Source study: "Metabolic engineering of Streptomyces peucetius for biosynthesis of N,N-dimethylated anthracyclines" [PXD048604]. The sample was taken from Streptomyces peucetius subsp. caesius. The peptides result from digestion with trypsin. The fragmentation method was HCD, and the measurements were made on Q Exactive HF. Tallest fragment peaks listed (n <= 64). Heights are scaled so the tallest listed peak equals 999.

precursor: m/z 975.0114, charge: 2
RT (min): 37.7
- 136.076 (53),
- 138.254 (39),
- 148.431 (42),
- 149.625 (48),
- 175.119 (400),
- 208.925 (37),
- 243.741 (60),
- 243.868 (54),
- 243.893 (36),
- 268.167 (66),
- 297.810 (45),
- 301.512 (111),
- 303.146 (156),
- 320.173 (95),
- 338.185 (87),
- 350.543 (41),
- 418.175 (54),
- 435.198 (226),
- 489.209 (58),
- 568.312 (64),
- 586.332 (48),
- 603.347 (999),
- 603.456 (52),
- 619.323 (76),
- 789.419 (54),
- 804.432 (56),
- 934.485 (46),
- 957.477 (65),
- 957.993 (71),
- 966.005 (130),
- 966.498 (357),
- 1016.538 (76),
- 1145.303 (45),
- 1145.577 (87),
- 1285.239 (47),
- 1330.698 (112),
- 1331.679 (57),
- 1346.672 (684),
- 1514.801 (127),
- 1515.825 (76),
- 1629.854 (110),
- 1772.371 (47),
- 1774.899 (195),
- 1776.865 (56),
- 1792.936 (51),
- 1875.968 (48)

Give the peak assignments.
175.12 -> y1, 603.35 -> y5, 789.42 -> y7, 1016.54 -> y9, 1145.58 -> y10, 1330.70 -> y12, 1514.80 -> y14, 1629.85 -> y15, 320.17 -> b2, 435.20 -> b3, 619.32 -> b5, 804.43 -> b7, 1346.67 -> b12, 1774.90 -> b16, 303.15 -> b2-NH3, 418.18 -> b3-NH3, 489.21 -> b4-NH3, 966.01 -> precursor-H2O++, 966.50 -> precursor-NH3++, 136.08 -> imm(Y)

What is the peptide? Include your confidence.
1) YRDALGKENIADLSVER (0.99)

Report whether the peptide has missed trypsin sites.
2 found, after R2 and K7.

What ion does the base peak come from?
At m/z 603.347: y5, corresponding to the last 5 residues (LSVER), charge 1+.